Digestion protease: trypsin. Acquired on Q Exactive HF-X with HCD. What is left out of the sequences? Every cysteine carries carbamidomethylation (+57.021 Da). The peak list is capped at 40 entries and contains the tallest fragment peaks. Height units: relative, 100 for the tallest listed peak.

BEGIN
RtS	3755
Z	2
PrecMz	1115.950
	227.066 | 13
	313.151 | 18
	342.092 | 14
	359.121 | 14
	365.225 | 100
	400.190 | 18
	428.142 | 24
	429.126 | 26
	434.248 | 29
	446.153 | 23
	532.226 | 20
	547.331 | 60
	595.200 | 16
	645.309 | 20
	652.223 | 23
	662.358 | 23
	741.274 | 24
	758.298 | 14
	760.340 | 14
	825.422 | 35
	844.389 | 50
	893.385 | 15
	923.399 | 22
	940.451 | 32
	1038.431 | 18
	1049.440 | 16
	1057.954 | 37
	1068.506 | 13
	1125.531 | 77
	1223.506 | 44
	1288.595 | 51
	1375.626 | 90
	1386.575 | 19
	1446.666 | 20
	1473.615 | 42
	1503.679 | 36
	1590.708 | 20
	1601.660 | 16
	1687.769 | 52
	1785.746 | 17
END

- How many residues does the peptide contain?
  20 amino acid residues.

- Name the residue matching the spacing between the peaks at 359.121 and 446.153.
  Here the gap is 87.032, a match for serine (S) with its residue mass of 87.032.

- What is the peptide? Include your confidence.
  QDDSPSGASYGQDYDLS(ph)PSR(+6) 0.98

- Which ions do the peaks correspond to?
  365.225: y3
532.226: y4
645.309: y5
760.340: y6
923.399: y7
1038.431: y8
1223.506: y10
1386.575: y11
1473.615: y12
1601.660: y14
1785.746: y16
893.385: y16++
359.121: b3
446.153: b4
758.298: b8
434.248: y4-H3PO4
547.331: y5-H3PO4
662.358: y6-H3PO4
825.422: y7-H3PO4
940.451: y8-H3PO4
1068.506: y9-H3PO4
1125.531: y10-H3PO4
1288.595: y11-H3PO4
1375.626: y12-H3PO4
1446.666: y13-H3PO4
1503.679: y14-H3PO4
1590.708: y15-H3PO4
1687.769: y16-H3PO4
844.389: y16-H3PO4++
227.066: b2-NH3
342.092: b3-NH3
428.142: b4-H2O
429.126: b4-NH3
741.274: b8-NH3
313.151: int PSGA